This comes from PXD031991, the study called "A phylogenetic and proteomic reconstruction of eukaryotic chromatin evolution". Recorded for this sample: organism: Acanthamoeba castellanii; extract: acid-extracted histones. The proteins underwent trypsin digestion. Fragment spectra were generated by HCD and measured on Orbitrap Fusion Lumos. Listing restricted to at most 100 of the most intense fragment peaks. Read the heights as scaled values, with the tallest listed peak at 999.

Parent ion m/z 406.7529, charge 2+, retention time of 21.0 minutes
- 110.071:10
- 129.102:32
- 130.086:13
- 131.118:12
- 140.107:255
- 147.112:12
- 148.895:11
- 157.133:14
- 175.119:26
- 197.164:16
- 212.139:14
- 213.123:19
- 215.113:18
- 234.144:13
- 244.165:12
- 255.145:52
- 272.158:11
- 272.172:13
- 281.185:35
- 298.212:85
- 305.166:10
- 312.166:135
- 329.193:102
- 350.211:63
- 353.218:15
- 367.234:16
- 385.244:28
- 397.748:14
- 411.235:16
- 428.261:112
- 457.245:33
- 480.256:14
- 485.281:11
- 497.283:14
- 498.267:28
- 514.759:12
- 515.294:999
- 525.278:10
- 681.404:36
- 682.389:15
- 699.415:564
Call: IK[Propionyl]SVGPR
Match confidence: 90%
Other candidates: -
Cleavages seen: 6 of 6
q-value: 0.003
Fragment matches: 175.119 (y1) | 234.144 (b4-NH3++) | 244.165 (int(K[Propionyl]S-CO)) | 255.145 (y2-NH3) | 272.158 (int(K[Propionyl]S)) | 272.172 (y2) | 281.185 (b2-NH3) | 298.212 (b2) | 312.166 (y3-NH3) | 329.193 (y3) | 350.211 (y6++) | 367.234 (b3-H2O) | 385.244 (b3) | 397.748 (precursor-H2O++) | 411.235 (y4-NH3) | 428.261 (y4) | 497.283 (y5-H2O) | 498.267 (y5-NH3) | 515.294 (y5) | 681.404 (y6-H2O) | 682.389 (y6-NH3) | 699.415 (y6)